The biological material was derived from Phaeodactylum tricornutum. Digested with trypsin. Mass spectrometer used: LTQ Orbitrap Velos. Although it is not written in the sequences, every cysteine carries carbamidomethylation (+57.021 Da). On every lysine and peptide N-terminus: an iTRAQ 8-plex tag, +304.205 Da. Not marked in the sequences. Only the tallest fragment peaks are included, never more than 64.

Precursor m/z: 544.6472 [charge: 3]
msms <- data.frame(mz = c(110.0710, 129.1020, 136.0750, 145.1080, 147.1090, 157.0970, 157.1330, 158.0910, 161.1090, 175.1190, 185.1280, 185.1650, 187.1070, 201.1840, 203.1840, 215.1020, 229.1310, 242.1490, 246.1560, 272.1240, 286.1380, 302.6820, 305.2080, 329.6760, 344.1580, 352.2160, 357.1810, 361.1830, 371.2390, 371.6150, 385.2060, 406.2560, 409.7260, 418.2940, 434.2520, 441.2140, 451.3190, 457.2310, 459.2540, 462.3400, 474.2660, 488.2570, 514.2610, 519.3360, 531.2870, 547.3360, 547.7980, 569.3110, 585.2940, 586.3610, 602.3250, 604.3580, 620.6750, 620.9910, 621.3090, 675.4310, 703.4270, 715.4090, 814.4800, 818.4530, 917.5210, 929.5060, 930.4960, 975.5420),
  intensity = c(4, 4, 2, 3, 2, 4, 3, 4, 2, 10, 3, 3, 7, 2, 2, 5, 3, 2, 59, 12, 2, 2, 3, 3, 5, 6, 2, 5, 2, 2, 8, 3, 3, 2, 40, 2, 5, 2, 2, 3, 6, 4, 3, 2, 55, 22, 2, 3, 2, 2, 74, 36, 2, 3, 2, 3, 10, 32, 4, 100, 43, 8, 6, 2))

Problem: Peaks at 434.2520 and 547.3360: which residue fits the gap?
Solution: Measured gap 113.0840 versus residue mass 113.0841: a match to leucine or isoleucine (L/I).

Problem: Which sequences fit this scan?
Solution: EIGVDVIAGLDAR [high]

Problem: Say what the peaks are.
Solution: 175.1190 (y1), 246.1560 (y2), 361.1830 (y3), 474.2660 (y4), 531.2870 (y5), 602.3250 (y6), 715.4090 (y7), 814.4800 (y8), 929.5060 (y9), 434.2520 (b1), 547.3360 (b2), 604.3580 (b3), 703.4270 (b4), 818.4530 (b5), 917.5210 (b6), 158.0910 (y1-NH3), 229.1310 (y2-NH3), 344.1580 (y3-NH3), 514.2610 (y5-NH3), 585.2940 (y6-NH3), 406.2560 (a1), 519.3360 (a2), 675.4310 (a4), 129.1020 (int(GV-CO)), 157.0970 (int(GV)), 157.1330 (int(IA-CO)), 185.1280 (int(IA)), 187.1070 (int(VD-CO)), 215.1020 (int(VD)), 242.1490 (int(IAG)), 272.1240 (int(GVD)), 286.1380 (int(GLD)), 385.2060 (int(IGVD))